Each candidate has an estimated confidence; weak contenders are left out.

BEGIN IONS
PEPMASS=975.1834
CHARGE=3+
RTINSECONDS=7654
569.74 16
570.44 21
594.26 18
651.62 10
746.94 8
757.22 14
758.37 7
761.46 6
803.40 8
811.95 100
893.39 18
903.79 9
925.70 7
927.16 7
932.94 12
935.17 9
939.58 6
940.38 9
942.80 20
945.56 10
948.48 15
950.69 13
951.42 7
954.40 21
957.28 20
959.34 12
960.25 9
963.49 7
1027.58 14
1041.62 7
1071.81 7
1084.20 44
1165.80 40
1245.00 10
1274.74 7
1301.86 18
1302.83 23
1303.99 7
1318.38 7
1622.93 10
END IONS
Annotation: 594.26 -> y(5), 757.22 -> y(6) +Y, 1622.93 -> y(15), 811.95 -> y(15)²⁺, 893.39 -> y(16)²⁺ +Y, 951.42 -> y(17)²⁺ +D, 761.46 -> b(5), 569.74 -> b(8)²⁺ +YVD, 1301.86 -> b(9) +Y, 651.62 -> b(9)²⁺, 963.49 -> b(16)²⁺, 1027.58 -> b(17)²⁺ +Q(deam), 1084.20 -> b(18)²⁺ +I, 1165.80 -> b(19)²⁺ +Y, 1245.00 -> b(21)²⁺ +GT, 1318.38 -> b(22)²⁺ +F, 903.79 -> b(15)-H2O²⁺, 758.37 -> y(6) 13C
Best candidate: (tmt)-HVPVVYVDYPGPASLTQ(deam)IYGTFNR (prob. 60%)
Observed mass: 2922.528 Da

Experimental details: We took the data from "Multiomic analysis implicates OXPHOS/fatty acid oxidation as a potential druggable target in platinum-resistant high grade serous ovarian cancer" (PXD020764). organism=Homo sapiens. Experimental condition: material: cells; health: high grade serous ovarian cancer; extract: acetyl-lysine peptide enrichment (acetylome); multiplexed conditions: cell line pairs (platinum-sensitive and resistant), carboplatin 8 h, 24 h or vehicle, plus bridge channel. The peptides result from digestion with trypsin. Mass spectrometer Orbitrap Fusion, fragmentation CID. The fragment scans are low resolution (about ±0.5 m/z).